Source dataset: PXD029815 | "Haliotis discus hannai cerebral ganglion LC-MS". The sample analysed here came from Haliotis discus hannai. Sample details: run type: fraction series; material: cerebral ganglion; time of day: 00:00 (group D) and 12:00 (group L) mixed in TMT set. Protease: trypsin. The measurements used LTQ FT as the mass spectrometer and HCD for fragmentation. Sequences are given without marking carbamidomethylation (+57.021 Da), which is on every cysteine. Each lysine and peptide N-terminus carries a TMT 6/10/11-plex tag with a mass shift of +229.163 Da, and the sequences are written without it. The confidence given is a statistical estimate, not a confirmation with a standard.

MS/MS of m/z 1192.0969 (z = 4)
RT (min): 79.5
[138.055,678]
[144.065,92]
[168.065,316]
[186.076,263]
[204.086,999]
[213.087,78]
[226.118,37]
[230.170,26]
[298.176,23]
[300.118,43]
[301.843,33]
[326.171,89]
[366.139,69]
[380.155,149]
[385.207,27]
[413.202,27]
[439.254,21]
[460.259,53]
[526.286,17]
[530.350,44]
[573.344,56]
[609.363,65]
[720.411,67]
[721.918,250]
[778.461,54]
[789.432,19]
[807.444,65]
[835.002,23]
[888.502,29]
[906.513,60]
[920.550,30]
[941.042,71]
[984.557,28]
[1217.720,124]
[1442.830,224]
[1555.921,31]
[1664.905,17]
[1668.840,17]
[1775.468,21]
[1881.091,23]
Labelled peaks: none
Sequence: no confident match
Observed mass: 4764.358 Da